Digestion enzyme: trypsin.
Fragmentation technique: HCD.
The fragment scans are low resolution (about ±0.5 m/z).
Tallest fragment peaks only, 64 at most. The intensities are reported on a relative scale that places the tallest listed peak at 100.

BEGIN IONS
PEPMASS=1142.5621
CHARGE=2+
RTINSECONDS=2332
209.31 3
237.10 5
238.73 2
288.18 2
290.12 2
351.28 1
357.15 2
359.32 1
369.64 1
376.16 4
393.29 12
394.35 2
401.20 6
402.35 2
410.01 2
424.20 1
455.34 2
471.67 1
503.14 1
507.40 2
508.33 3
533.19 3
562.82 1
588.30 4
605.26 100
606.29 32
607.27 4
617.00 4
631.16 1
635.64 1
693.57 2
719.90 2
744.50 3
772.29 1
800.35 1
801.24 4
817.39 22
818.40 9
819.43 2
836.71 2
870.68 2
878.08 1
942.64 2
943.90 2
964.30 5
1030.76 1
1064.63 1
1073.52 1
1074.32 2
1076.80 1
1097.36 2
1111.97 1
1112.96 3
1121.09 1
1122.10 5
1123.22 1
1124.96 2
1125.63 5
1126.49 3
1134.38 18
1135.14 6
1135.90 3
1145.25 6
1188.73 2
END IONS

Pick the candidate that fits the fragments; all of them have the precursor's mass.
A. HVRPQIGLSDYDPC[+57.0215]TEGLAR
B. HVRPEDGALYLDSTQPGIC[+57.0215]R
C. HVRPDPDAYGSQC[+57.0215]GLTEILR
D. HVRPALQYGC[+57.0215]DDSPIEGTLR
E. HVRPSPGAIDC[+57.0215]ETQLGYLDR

Candidate C. The counts of b and y ions that match are 6 for A, 3 for B, 13 for C, 4 for D and 5 for E.

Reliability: confident
Labelled peaks:
mz,ion
401.20,y3+
744.50,y6+
237.10,b2+
393.29,b3+
605.26,b5+
817.39,b7+
376.16,b3-NH3+
588.30,b5-NH3+
1134.38,p-NH3++
394.35,b3+ isotope
402.35,y3+ isotope
606.29,b5+ isotope
818.40,b7+ isotope